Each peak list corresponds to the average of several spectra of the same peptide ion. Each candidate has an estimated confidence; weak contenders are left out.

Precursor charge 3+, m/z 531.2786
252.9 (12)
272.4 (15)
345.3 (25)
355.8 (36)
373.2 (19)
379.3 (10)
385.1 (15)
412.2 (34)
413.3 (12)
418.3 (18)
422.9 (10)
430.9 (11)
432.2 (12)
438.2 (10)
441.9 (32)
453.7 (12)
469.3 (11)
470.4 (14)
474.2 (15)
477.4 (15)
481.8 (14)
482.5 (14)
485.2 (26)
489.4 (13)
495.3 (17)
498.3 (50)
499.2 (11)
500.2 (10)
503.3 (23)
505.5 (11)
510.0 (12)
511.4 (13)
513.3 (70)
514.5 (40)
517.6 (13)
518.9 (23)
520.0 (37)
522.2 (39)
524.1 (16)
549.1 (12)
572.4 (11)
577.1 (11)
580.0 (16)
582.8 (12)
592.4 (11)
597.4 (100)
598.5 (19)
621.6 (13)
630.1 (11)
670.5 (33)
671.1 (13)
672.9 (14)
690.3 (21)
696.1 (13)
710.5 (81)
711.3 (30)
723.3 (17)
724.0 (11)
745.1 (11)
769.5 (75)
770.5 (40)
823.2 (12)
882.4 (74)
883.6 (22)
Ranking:
#1 GPIDSAEVIIYDATK | highly likely, 90%
Molecular formula: C71H114N16O25 | Calculated mass: 1590.8141 Da | Bond coverage: 7 of 14 | Protein: Probable cystathionine gamma-synthase (SPBC15D4.09c, O74314) | Position in protein: 107-121 | Taxon: Schizosaccharomyces pombe | Order taken from the database: G1-S5, A6-E7, D12-A13, T14-K15
Matched peaks: 355.8 y6++, 412.2 y7++, 441.9 b9++, 470.4 b5, 498.3 b10++, 580.0 b11++, 597.4 y5, 598.5 y5 iso1, 670.5 b7, 672.9 b13++, 710.5 y6, 769.5 b8, 770.5 b8 iso1

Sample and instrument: The sample is from Schizosaccharomyces pombe. Fragmentation was carried out by CID. The fragment scans are low resolution (about ±0.5 m/z).